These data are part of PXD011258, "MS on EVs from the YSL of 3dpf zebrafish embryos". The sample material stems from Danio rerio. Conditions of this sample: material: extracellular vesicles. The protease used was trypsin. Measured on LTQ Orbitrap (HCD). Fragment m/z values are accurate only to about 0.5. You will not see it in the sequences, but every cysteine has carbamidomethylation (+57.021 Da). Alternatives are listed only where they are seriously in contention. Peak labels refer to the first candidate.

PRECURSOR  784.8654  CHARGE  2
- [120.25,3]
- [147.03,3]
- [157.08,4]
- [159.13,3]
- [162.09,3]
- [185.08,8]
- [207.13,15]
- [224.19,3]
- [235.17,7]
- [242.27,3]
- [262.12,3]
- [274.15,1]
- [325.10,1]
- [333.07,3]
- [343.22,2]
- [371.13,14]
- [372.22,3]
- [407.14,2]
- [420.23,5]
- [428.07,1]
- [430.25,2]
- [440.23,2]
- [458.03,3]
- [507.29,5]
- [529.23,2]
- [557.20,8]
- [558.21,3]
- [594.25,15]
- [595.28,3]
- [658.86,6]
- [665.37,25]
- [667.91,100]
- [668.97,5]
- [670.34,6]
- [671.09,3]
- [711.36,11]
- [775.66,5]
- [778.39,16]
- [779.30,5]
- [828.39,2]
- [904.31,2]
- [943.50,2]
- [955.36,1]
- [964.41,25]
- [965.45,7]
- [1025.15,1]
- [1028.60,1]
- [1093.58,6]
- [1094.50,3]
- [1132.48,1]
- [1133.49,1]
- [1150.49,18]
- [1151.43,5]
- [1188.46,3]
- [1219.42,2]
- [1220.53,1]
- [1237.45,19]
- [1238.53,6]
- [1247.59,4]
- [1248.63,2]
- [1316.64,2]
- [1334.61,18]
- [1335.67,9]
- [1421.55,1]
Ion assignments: y1 +K = 147.03, y2 +D = 262.12, y3 +A = 333.07, y4 +S = 420.23, y5 +S = 507.29, y6 +S = 594.25, y7 +A = 665.37, y8 +L = 778.39, y9 +W = 964.41, y10 +E = 1093.58, y11 +G = 1150.49, y12 +S = 1237.45, y13 +P = 1334.61, y13++ = 667.91, y14++ +S = 711.36, b2 +FS = 235.17, y13-H2O = 1316.64, b5-H2O = 458.03, a2 = 207.13, immonium W = 159.13, y6 isotope = 595.28, y8 isotope = 779.30, y9 isotope = 965.45, y10 isotope = 1094.50, y11 isotope = 1151.43, y12 isotope = 1238.53, y13 isotope = 1335.67
Assignment: FSPSGEWLASSSADK
How sure: confident, 99%
Competing matches: none in contention
Mods: none
Molecular formula: C69H101N17O25
Mass error: +0.5 ppm
Explained intensity: 75%
Source protein: WD repeat-containing protein 5 isoform X1 (wdr5, A0AC58I8I1)
Species: Danio rerio
Stretches of unproven order: none